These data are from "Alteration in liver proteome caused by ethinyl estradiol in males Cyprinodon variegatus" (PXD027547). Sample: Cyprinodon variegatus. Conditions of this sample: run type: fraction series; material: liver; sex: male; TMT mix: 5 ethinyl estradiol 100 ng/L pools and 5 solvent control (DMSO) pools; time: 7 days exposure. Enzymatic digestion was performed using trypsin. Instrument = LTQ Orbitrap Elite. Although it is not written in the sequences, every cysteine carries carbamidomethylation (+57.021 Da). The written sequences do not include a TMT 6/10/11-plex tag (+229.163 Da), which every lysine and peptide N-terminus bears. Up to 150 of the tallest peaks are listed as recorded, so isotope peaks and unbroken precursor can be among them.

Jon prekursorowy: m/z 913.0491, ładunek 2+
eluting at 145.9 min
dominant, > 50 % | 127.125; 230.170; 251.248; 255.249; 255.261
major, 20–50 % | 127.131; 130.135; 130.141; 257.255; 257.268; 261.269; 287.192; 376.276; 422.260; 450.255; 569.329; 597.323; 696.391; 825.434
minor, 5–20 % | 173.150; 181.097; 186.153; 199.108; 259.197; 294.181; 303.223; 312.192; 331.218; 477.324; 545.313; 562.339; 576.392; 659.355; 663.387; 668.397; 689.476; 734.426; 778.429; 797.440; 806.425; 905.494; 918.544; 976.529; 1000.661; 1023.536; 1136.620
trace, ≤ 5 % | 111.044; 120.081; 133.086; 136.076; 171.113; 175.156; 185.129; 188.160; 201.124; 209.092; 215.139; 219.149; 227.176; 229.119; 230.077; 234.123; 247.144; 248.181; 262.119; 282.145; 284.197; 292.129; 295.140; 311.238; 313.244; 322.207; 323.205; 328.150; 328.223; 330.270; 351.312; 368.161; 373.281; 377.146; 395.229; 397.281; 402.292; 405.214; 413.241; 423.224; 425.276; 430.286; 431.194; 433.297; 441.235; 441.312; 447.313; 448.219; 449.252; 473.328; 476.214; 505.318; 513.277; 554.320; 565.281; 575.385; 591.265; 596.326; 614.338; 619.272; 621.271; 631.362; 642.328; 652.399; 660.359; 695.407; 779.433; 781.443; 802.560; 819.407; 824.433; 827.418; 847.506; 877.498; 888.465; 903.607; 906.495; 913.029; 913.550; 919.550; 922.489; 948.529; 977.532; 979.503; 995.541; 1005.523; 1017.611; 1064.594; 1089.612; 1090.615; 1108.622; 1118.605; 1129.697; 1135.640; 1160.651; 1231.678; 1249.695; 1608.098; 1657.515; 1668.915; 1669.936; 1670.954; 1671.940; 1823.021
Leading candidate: GYFVEPTIIVTK [secure, 99%]
Formula: C82[13C]8H143N15[15N]2O22 | Monoisotopic mass: 1824.0803 Da | Matched intensity: 48% | Bonds covered: 11 of 11 | Precursor neutral mass: 1824.084 Da | Order not shown by the fragments: none
Fragment matches:
m/z 120.081: imm(F)
m/z 127.125: tag reporter
m/z 127.131: tag reporter
m/z 130.135: tag reporter
m/z 130.141: tag reporter
m/z 136.076: imm(Y)
m/z 230.170: cleaved tag
m/z 259.197: a1
m/z 287.192: b1
m/z 294.181: int PTI-H2O
m/z 312.192: int PTI
m/z 328.150: int EPT
m/z 328.223: int TII
m/z 376.276: y1
m/z 422.260: a2
m/z 425.276: int PTII
m/z 441.235: int EPTI
m/z 450.255: b2
m/z 477.324: y2
m/z 569.329: a3
m/z 576.392: y3
m/z 597.323: b3
m/z 668.397: a4
m/z 689.476: y4
m/z 696.391: b4
m/z 797.440: a5
m/z 802.560: y5
m/z 825.434: b5
m/z 903.607: y6
m/z 922.489: b6
m/z 995.541: a7
m/z 1000.661: y7
m/z 1005.523: b7-H2O
m/z 1023.536: b7
m/z 1108.622: a8
m/z 1118.605: b8-H2O
m/z 1129.697: y8
m/z 1136.620: b8
m/z 1249.695: b9